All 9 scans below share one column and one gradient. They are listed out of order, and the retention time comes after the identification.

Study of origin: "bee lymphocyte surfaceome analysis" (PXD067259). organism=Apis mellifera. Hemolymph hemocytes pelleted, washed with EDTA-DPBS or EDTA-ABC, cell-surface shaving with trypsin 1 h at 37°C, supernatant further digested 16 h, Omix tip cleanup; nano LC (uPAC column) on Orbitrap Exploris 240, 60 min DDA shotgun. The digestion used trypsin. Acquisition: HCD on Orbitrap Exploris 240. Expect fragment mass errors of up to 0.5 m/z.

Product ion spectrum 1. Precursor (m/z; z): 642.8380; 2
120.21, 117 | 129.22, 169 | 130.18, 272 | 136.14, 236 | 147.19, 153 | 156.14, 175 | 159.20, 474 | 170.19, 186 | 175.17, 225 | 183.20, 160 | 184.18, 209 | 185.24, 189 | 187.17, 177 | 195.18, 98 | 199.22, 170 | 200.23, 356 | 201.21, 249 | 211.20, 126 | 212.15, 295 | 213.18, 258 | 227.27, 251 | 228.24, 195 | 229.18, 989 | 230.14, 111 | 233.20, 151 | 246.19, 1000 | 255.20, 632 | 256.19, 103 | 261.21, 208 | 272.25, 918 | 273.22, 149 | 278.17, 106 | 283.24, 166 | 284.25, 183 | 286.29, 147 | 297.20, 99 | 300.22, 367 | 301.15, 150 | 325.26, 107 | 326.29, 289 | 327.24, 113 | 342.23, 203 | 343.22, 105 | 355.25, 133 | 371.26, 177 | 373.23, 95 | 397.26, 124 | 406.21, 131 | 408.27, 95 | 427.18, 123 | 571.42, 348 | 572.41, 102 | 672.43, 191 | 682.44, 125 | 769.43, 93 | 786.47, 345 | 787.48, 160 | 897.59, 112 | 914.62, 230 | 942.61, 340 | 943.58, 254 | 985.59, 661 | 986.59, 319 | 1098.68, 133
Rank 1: WLAQNTPIDAR (almost certain)
Peak labels: 246.19 y2, 229.18 y2-NH3, 272.25 a2, 985.59 y9, 300.22 b2, 571.42 y5, 786.47 y7, 986.59 y9 M+1, 914.62 y8, 175.17 y1, 672.43 y6, 371.26 b3, 787.48 y7 M+1, 286.29 y5(2+), 1098.68 y10, 572.41 y5 M+1, 769.43 y7-NH3
Recorded at 23.5 min

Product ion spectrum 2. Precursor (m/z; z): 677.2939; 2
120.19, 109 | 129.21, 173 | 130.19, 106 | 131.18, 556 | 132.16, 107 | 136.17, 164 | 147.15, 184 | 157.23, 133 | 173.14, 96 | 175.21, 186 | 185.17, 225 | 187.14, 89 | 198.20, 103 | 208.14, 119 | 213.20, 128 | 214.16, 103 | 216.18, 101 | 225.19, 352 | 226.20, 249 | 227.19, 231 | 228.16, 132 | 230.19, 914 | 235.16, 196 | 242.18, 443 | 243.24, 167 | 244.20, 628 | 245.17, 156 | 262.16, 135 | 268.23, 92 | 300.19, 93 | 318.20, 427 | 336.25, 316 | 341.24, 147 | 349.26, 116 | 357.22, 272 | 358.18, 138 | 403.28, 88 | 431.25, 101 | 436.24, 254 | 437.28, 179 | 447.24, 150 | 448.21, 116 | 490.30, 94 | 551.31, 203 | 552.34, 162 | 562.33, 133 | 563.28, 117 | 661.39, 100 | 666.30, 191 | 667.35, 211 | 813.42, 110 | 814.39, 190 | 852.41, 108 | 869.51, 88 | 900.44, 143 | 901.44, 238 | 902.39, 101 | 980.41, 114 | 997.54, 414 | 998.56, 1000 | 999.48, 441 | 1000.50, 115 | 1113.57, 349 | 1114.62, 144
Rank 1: IQDPSFDDSSDK (almost certain)
Peak labels: 244.20 y2-H2O, 242.18 b2, 997.54 y9, 225.19 b2-NH3, 357.22 b3, 436.24 y4 or b4-H2O, 901.44 b8-NH3, 551.31 y5, 666.30 y6, 147.15 y1, 129.21 y1-H2O, 900.44 y8, 262.16 y2, 349.26 y3, 980.41 y9-NH3, 813.42 y7, 120.19 imm F, 902.39 b8-NH3 M+1
Recorded at 12.4 min

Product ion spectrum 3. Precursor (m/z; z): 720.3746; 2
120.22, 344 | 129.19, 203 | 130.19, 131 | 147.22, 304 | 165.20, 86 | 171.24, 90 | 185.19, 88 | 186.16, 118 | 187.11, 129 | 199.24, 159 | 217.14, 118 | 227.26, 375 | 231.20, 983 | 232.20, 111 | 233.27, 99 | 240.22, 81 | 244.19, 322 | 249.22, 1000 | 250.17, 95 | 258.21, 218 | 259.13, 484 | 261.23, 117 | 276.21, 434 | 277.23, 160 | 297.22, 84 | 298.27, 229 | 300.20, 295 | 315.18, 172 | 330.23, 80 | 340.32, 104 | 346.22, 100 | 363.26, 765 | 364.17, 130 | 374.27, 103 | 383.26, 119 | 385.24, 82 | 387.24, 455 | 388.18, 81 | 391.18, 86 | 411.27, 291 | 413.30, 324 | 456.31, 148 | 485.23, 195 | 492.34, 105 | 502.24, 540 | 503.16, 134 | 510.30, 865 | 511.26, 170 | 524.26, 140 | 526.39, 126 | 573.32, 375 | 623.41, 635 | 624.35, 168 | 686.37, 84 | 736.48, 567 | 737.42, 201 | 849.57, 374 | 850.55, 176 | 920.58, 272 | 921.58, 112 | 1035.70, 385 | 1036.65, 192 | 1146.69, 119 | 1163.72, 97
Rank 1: EFQDALLLFSEK (almost certain)
Peak labels: 249.22 a2, 510.30 y4, 363.26 y3, 623.41 y5, 736.48 y6, 502.24 b4-H2O, 259.13 b2-H2O, 387.24 b3-H2O, 276.21 y2, 1035.70 y9, 573.32 b5-H2O, 849.57 y7, 120.22 imm F, 147.22 y1, 920.58 y8, 258.21 y2-H2O, 129.19 y1-H2O, 737.42 y6 M+1, 1036.65 y9 M+1, 850.55 y7 M+1, 511.26 y4 M+1, 624.35 y5 M+1, 364.17 y3 M+1, 1146.69 y10-NH3 or b10-H2O, 921.58 y8 M+1, 492.34 y4-H2O or a4, 346.22 y3-NH3, 1163.72 y10, 686.37 b6-H2O
Recorded at 48.2 min

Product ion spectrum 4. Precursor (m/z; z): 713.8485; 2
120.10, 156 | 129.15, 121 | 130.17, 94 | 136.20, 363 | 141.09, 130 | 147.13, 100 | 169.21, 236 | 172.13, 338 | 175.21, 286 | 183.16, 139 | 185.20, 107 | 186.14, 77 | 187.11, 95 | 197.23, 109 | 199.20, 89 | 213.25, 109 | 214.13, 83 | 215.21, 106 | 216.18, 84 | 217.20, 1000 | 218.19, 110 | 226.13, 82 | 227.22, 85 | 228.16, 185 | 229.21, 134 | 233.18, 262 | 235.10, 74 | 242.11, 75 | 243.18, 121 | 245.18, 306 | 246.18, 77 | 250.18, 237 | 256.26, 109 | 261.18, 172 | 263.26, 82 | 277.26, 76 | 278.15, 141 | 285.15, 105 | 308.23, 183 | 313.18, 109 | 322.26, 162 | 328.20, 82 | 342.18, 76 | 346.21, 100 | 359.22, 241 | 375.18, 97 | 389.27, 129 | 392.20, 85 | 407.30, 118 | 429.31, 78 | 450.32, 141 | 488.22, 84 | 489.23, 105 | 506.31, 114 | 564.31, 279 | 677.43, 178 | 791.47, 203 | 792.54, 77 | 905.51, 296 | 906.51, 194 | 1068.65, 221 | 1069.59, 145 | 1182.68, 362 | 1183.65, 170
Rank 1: MLNYNNLNQFR (almost certain)
Peak labels: 217.20 a2, 136.20 imm Y, 1182.68 y9, 245.18 b2, 905.51 y7, 175.21 y1, 564.31 y4, 359.22 b3, 1068.65 y8, 791.47 y6, 906.51 y7 M+1, 677.43 y5, 1183.65 y9 M+1, 322.26 y2, 120.10 imm F, 1069.59 y8 M+1, 450.32 y3, 227.22 b2-H2O, 792.54 y6 M+1, 342.18 b3-NH3
Recorded at 31.0 min

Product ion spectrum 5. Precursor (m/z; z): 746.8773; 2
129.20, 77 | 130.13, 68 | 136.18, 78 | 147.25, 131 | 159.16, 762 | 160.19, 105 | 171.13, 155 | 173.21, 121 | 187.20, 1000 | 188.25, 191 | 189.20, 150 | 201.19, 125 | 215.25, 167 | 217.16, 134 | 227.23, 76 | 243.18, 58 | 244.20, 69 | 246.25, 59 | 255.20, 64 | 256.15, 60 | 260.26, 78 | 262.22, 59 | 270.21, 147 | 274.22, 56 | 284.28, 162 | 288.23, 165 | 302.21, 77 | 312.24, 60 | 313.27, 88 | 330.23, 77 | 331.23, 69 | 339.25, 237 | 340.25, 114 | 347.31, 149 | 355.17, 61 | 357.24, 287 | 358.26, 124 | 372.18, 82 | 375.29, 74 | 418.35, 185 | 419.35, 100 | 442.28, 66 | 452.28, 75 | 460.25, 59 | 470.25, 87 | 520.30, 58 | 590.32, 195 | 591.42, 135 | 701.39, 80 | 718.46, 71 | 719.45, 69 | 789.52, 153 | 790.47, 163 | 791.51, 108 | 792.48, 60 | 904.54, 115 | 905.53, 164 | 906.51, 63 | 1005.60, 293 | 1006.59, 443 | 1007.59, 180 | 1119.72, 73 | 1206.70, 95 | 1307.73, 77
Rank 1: SVTSITDAQGDASLK (almost certain)
Peak labels: 187.20 b2, 159.16 a2, 1005.60 y10, 357.24 b4-H2O, 590.32 y6, 418.35 y4, 288.23 b3, 789.52 y8, 347.31 y3, 270.21 b3-H2O, 147.25 y1, 904.54 y9, 470.25 b5-H2O, 701.39 y7-NH3, 330.23 y3-NH3, 129.20 y1-H2O, 375.29 b4, 718.46 y7, 460.25 a5, 243.18 y2-NH3
Recorded at 19.1 min

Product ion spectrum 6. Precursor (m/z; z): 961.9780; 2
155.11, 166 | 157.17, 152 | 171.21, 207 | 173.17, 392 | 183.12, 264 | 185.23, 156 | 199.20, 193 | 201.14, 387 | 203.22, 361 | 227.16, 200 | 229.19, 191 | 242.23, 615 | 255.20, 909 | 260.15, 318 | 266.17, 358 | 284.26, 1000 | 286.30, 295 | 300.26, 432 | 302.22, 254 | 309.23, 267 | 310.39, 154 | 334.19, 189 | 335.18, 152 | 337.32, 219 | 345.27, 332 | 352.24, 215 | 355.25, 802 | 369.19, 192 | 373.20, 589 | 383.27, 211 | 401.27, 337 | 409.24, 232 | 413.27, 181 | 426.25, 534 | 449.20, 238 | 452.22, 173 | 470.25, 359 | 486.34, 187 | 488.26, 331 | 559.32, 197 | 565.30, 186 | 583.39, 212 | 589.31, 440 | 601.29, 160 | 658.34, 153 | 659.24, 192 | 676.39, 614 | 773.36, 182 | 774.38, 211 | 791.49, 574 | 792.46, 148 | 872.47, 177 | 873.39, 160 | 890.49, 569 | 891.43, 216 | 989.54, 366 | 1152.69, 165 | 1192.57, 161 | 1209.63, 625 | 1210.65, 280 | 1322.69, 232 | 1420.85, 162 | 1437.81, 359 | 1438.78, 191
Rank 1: ISTAIDLGYVVDSYGNHV (almost certain)
Peak labels: 284.26 b3-H2O, 255.20 y2, 355.25 b4-H2O, 1209.63 y11, 676.39 y6, 373.20 b4, 791.49 y7, 890.49 y8, 426.25 y4, 589.31 y5, 173.17 a2, 201.14 b2, 989.54 y9, 1437.81 y13, 345.27 a4, 1210.65 y11 M+1, 183.12 b2-H2O, 302.22 b3, 409.24 y4-NH3, 1322.69 y12, 891.43 y8 M+1, 352.24 y3-NH3, 583.39 b6-H2O, 774.38 y7-NH3, 369.19 y3, 1438.78 y13 M+1, 486.34 b5, 773.36 y7-H2O, 872.47 y8-H2O, 1152.69 y10, 1192.57 y11-NH3, 601.29 b6, 658.34 y6-H2O, 792.46 y7 M+1
Recorded at 47.5 min

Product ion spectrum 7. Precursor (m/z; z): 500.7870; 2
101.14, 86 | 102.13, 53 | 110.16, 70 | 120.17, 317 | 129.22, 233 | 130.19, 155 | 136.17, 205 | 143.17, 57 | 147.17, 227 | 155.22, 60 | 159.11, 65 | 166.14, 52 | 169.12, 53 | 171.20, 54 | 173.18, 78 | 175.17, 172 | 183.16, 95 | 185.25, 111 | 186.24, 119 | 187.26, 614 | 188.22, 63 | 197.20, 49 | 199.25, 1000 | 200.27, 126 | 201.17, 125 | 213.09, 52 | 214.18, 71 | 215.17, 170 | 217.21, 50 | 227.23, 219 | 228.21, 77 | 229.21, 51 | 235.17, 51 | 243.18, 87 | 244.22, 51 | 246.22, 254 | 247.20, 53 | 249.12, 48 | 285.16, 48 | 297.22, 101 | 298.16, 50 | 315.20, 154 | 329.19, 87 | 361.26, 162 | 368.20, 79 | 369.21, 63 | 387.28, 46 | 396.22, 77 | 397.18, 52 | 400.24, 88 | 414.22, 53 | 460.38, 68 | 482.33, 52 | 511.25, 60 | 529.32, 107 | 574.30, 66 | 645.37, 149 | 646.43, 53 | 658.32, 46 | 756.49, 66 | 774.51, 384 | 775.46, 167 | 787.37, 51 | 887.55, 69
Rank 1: LIEANVDVK (almost certain)
Peak labels: 199.25 a2, 774.51 y7, 246.22 y2, 129.22 y1-H2O, 147.17 y1, 227.23 b2, 775.46 y7 M+1, 361.26 y3, 645.37 y6, 887.55 y8, 460.38 y4, 574.30 y5, 756.49 y7-H2O, 646.43 y6 M+1
Recorded at 16.7 min

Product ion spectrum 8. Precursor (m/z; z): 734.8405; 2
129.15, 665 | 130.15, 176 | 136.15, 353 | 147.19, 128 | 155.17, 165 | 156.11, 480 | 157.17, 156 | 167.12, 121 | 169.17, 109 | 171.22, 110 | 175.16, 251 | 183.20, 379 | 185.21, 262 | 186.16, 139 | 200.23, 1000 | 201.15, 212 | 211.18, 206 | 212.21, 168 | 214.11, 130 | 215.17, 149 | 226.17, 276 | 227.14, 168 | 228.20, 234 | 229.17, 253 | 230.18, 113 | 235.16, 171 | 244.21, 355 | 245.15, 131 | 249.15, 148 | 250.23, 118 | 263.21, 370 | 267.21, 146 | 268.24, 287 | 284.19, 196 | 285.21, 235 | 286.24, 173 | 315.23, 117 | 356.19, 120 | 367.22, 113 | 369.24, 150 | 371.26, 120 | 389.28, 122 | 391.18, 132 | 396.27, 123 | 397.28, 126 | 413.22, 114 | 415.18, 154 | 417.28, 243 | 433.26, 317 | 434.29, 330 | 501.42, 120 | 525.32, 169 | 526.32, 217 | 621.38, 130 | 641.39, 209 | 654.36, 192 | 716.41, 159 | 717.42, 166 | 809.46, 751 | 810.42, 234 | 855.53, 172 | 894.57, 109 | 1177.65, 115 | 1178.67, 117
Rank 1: NLPSTM(ox)PADLQEH (almost certain)
Peak labels: 200.23 a2, 809.46 y7, 156.11 y1, 285.21 y2, 228.20 b2, 526.32 y4, 641.39 y5, 211.18 b2-NH3, 267.21 y2-H2O, 621.38 y11(2+), 396.27 y3-NH3 or y7-H2O(2+), 413.22 y3
Recorded at 17.5 min

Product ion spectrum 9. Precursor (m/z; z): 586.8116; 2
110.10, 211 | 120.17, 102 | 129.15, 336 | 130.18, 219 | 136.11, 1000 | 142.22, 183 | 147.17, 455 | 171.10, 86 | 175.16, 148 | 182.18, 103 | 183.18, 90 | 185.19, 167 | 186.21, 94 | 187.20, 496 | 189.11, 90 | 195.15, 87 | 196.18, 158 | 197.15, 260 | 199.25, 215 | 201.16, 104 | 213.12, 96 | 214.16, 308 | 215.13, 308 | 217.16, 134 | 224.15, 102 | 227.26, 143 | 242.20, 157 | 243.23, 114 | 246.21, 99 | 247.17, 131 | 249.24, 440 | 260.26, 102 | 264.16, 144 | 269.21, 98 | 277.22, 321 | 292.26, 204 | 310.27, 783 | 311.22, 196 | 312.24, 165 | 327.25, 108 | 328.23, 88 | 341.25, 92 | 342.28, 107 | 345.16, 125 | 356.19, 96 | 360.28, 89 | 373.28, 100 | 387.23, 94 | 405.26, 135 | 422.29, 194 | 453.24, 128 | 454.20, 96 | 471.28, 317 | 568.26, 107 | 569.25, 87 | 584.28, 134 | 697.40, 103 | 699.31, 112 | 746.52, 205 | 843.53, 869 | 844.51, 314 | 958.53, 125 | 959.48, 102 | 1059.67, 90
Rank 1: ITDPGNSDIIK (almost certain)
Peak labels: 843.53 y8, 187.20 a2, 147.17 y1, 129.15 y1-H2O, 844.51 y8 M+1, 197.15 b2-H2O, 746.52 y7, 422.29 y8(2+), 242.20 y2-H2O, 958.53 y9, 260.26 y2, 373.28 y3, 1059.67 y10
Recorded at 15.4 min